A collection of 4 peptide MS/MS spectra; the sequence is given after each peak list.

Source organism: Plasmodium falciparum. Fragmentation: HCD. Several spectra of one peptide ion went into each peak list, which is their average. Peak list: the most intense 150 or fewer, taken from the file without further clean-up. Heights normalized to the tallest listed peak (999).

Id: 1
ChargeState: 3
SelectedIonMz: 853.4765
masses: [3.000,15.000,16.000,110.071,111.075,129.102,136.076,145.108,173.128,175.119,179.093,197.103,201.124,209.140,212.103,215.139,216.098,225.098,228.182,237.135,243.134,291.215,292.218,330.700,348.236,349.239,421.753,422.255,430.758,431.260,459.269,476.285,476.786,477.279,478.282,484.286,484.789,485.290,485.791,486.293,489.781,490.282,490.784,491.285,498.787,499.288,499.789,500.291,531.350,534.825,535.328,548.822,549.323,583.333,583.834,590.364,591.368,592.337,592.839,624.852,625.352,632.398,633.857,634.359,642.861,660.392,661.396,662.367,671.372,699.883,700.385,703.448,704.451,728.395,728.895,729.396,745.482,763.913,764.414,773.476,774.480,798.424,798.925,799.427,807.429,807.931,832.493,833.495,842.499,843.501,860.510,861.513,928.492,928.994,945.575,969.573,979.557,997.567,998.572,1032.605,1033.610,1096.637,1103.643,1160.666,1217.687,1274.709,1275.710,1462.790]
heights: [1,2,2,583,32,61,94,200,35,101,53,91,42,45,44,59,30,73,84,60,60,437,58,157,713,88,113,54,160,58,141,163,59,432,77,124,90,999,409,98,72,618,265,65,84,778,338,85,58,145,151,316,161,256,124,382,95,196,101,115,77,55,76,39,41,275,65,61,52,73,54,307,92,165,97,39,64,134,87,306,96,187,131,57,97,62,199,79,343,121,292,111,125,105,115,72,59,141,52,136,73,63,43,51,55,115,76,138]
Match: [+144.1021]-K[+144.1021]NEISHVSTGGGASLELLEGK[+144.1021] [almost certain]
Order not fixed by the main ion series: K1-N2
Peak labels:
| m/z | ion |
|---|---|
| 499.288 | b6²⁺ |
| 348.236 | y2 |
| 490.282 | b6-H2O²⁺ |
| 110.071 | imm(H) |
| 291.215 | y1 |
| 477.279 | y3 |
| 590.364 | y4 |
| 842.499 | b5-H2O |
| 499.789 | b6²⁺ isotope |
| 548.822 | b7²⁺ |
| 703.448 | y5 |
| 773.476 | b4 |
| 860.510 | b5 |
| 660.392 | b3 |
| 490.784 | b6-H2O²⁺ isotope |
| 583.333 | b8-H2O²⁺ |
| 145.108 | whole tag |
| 832.493 | y6 |
| 592.337 | b8²⁺ |
| 798.424 | b14-H2O²⁺ |
| 728.395 | b12²⁺ |
| 549.323 | b7²⁺ isotope |
| 430.758 | b5²⁺ |
| 330.700 | b3²⁺ |
| 997.567 | b6 |
| 459.269 | y3-H2O |
| 1462.790 | y14 |
| 1032.605 | y8 |
| 763.913 | b13²⁺ |
| 798.925 | b14-H2O²⁺ isotope |
| 928.492 | b16²⁺ |
| 583.834 | b8-H2O²⁺ isotope |
| 843.501 | b5-H2O isotope |
| 1274.709 | y12 |
| 945.575 | y7 |
| 421.753 | b5-H2O²⁺ |
| 861.513 | b5 isotope |
| 928.994 | b16²⁺ isotope |
| 592.839 | b8²⁺ isotope |
| 728.895 | b12²⁺ isotope |
| 807.429 | b14²⁺ |
| 774.480 | b4 isotope |
| 591.368 | y4 isotope |
| 704.451 | y5 isotope |
| 197.103 | SH-CO internal |
| 349.239 | y2 isotope |
| 764.414 | b13²⁺ isotope |
| 500.291 | b6²⁺ 2nd isotope |
| 833.495 | y6 isotope |
| 478.282 | y3 isotope |
| 633.857 | b9-H2O²⁺ |
| 1275.710 | y12 isotope |
| 225.098 | SH internal |
| 699.883 | b11²⁺ |
| 1033.610 | y8 isotope |
| 969.573 | a6 |
| 661.396 | b3 isotope |
| 491.285 | b6-H2O²⁺ 2nd isotope |
| 745.482 | a4 |
| 1096.637 | b7 |
| 807.931 | b14²⁺ isotope |
| 662.367 | b10-H2O²⁺ |
| 237.135 | HV internal |
| 243.134 | EI internal |
| 215.139 | EI-CO internal |
| 979.557 | b6-H2O |
| 431.260 | b5²⁺ isotope |
| 292.218 | y1 isotope |
| 531.350 | b2 |
| 799.427 | b14-H2O²⁺ 2nd isotope |
| 1217.687 | y11 |
| 632.398 | a3 |
| 700.385 | b11²⁺ isotope |
| 422.255 | b5-H2O²⁺ isotope |
| 998.572 | b6 isotope |
| 671.372 | b10²⁺ |
| 1160.666 | y10 |
| 209.140 | HV-CO internal |
| 1103.643 | y9 |
| 201.124 | IS internal |
| 642.861 | b9²⁺ |
| 729.396 | b12²⁺ 2nd isotope |
| 634.359 | b9-H2O²⁺ isotope |
| 173.128 | IS-CO internal |
| 111.075 | imm(H) isotope |
| 216.098 | TGG internal |

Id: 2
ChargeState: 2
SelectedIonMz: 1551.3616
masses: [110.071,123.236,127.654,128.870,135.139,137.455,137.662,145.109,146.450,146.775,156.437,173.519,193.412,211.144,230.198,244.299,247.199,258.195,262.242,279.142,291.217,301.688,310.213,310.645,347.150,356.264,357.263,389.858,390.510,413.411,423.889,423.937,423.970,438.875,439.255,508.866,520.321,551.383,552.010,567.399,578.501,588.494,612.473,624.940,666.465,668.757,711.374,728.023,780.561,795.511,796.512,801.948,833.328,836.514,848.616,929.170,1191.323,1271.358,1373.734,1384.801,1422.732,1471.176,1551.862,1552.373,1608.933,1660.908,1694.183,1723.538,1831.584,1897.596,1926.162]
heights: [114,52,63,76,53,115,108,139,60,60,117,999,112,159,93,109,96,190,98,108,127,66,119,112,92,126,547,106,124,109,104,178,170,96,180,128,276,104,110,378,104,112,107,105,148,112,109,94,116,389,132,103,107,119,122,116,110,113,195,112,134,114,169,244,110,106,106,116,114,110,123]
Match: [+144.1021]-LVPIVEPEILADGPHSIEVC[+57.0215]AVVTQK[+144.1021] [highly likely]
Order not fixed by the main ion series: P3-I4, P7-V23, T24-Q25
Peak labels:
| m/z | ion |
|---|---|
| 357.263 | b2 |
| 795.511 | b6 |
| 567.399 | b4 |
| 520.321 | y3 |
| 258.195 | b1 |
| 439.255 | PIVE internal |
| 666.465 | b5 |
| 145.109 | whole tag |
| 796.512 | b6 isotope |
| 291.217 | y1 |
| 310.213 | VPI internal |
| 110.071 | imm(H) |
| 230.198 | a1 |

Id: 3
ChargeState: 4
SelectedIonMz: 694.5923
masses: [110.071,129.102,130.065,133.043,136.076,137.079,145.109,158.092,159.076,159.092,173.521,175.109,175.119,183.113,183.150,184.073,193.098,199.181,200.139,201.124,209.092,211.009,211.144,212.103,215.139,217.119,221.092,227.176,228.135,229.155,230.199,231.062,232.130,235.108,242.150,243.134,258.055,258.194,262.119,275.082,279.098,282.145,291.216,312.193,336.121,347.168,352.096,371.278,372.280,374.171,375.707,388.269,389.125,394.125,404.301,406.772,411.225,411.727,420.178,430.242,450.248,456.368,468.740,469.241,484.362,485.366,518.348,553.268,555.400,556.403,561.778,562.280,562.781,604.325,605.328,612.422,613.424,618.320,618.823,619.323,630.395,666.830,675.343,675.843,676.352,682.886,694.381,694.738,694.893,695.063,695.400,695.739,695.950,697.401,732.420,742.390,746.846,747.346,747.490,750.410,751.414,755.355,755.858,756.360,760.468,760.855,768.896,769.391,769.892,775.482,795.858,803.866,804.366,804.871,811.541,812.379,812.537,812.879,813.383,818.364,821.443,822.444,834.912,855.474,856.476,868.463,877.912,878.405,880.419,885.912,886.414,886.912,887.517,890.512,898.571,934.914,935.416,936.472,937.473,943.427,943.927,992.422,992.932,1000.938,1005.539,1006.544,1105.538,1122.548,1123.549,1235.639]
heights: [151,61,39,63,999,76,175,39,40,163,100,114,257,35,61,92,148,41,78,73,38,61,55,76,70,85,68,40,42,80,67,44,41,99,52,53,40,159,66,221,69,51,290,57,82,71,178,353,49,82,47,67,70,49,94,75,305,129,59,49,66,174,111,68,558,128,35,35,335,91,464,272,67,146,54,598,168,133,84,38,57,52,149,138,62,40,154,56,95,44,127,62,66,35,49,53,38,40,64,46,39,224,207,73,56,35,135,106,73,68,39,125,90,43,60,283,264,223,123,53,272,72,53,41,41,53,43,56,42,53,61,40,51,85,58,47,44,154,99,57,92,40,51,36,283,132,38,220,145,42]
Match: [+144.1021]-LLLAGYDDFNC[+57.0215]NIWDAMK[+144.1021]GDR [almost certain]
Order not fixed by the main ion series: M17-K18, G19-D20
Peak labels:
| m/z | ion |
|---|---|
| 136.076 | imm(Y) |
| 612.422 | b5 |
| 484.362 | b3 |
| 561.778 | y8²⁺ |
| 371.278 | b2 |
| 555.400 | b4 |
| 411.225 | y6²⁺ |
| 1005.539 | b8 |
| 812.379 | y12²⁺ |
| 562.280 | y8²⁺ isotope |
| 821.443 | y6 |
| 175.119 | y1 |
| 755.355 | y11²⁺ |
| 812.879 | y12²⁺ isotope |
| 275.082 | NC[+57.0215] internal |
| 1122.548 | y8 |
| 755.858 | y11²⁺ isotope |
| 145.109 | whole tag |
| 456.368 | a3 |
| 613.424 | b5 isotope |
| 159.092 | imm(W) |
| 258.194 | b1 |
| 936.472 | y7 |
| 675.343 | y10²⁺ |
| 193.098 | GY-CO internal |
| 1123.549 | y8 isotope |
| 675.843 | y10²⁺ isotope |
| 618.320 | y9²⁺ |
| 1006.544 | b8 isotope |
| 411.727 | y6²⁺ isotope |
| 485.366 | b3 isotope |
| 803.866 | y12-NH3²⁺ |
| 813.383 | y12²⁺ 2nd isotope |
| 468.740 | y7²⁺ |
| 937.473 | y7 isotope |
| 943.927 | y14²⁺ isotope |
| 556.403 | b4 isotope |
| 804.366 | y12-NH3²⁺ isotope |
| 890.512 | b7 |
| 618.823 | y9²⁺ isotope |
| 336.121 | GYD internal |
| 200.139 | NI-CO internal |
| 137.079 | imm(Y) isotope |
| 756.360 | y11²⁺ 2nd isotope |
| 822.444 | y6 isotope |
| 347.168 | y3 |
| 389.125 | NC[+57.0215]N internal |
| 279.098 | YD internal |
| 775.482 | b6 |
| 469.241 | y7²⁺ isotope |
| 221.092 | GY internal |
| 562.781 | y8²⁺ 2nd isotope |
| 230.199 | a1 |
| 262.119 | FN internal |
| 747.490 | a6 |
| 133.043 | imm(C(cam)) |
| 676.352 | y10²⁺ 2nd isotope |
| 886.414 | y13²⁺ isotope |
| 943.427 | y14²⁺ |
| 885.912 | y13²⁺ |
| 666.830 | y10-NH3²⁺ |
| 242.150 | LAG internal |
| 992.932 | y15-NH3²⁺ isotope |
| 394.125 | YDD internal |
| 372.280 | b2 isotope |
| 375.707 | y5²⁺ |
| 934.914 | y14-NH3²⁺ |
| 750.410 | y5 |
| 935.416 | y14-NH3²⁺ isotope |
| 231.062 | DD internal |
| 804.871 | y12-NH3²⁺ 2nd isotope |
| 228.135 | NI internal |
| 1235.639 | y9 |
| 199.181 | LL-CO internal |
| 886.912 | y13²⁺ 2nd isotope |
| 227.176 | LL internal |
| 747.346 | y11-NH3²⁺ isotope |
| 992.422 | y15-NH3²⁺ |
| 158.092 | y1-NH3 |
| 751.414 | y5 isotope |
| 746.846 | y11-NH3²⁺ |
| 619.323 | y9²⁺ 2nd isotope |
| 1000.938 | y15²⁺ |
| 553.268 | y8-NH3²⁺ |

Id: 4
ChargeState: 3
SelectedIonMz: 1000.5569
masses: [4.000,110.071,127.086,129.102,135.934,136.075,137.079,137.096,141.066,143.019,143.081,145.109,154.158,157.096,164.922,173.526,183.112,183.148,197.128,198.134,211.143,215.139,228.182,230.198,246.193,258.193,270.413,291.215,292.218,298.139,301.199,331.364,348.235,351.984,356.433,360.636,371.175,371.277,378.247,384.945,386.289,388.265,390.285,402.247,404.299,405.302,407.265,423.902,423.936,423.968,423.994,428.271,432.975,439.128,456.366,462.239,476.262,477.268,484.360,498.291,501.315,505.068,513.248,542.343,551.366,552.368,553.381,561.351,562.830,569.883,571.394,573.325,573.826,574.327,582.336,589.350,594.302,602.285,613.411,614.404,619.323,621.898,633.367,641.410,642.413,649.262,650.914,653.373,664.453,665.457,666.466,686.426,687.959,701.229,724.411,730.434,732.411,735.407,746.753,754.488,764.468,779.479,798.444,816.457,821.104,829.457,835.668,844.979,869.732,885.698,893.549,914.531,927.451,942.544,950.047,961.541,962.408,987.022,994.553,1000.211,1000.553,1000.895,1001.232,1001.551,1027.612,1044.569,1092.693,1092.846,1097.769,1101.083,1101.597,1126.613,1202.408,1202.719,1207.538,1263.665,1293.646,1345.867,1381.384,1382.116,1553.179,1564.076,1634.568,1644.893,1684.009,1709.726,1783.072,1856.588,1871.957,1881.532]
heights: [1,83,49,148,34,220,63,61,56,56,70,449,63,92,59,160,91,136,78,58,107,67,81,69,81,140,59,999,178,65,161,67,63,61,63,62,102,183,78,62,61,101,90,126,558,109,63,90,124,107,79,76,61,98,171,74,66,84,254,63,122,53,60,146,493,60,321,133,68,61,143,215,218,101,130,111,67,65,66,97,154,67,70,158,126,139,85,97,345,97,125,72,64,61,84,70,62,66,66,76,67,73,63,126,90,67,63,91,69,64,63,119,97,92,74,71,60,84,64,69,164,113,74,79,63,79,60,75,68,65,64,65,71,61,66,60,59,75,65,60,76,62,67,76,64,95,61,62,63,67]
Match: [+144.1021]-ILLSLDDIK[+144.1021]LDC[+57.0215]PLC[+57.0215]YDIFLK[+144.1021] [almost certain]
Order not fixed by the main ion series: L5-D6, K9-D11, C12-C15
Peak labels:
| m/z | ion |
|---|---|
| 291.215 | y1 |
| 404.299 | y2 |
| 551.366 | y3 |
| 145.109 | whole tag |
| 664.453 | y4 |
| 553.381 | b4-H2O |
| 484.360 | b3 |
| 136.075 | imm(Y) |
| 371.277 | b2 |
| 292.218 | y1 isotope |
| 456.366 | a3 |
| 1000.553 | p³⁺ |
| 641.410 | b9-H2O²⁺ |
| 571.394 | b4 |
| 258.193 | b1 |
| 649.262 | PLC[+57.0215]YD internal |
| 666.466 | b5-H2O |
| 501.315 | DIK[+144.1021] internal |
| 914.531 | b7 |
| 1000.895 | p³⁺ isotope |
| 405.302 | y2 isotope |
| 371.175 | C[+57.0215]PL internal |
| 439.128 | C[+57.0215]YD internal |
| 665.457 | y4 isotope |
| 614.404 | DIK[+144.1021]L internal |
| 942.544 | y6 |
| 987.022 | y13²⁺ |
| 1001.551 | p³⁺ 3rd isotope |
| 1001.232 | p³⁺ 2nd isotope |
| 779.479 | y5 |
| 230.198 | a1 |
| 764.468 | b11²⁺ |
| 1101.083 | y15²⁺ |
| 1101.597 | y15²⁺ isotope |
| 994.553 | p-H2O³⁺ |
| 137.079 | imm(Y) isotope |
| 1027.612 | b8 |
| 386.289 | y2-H2O |
| 552.368 | y3 isotope |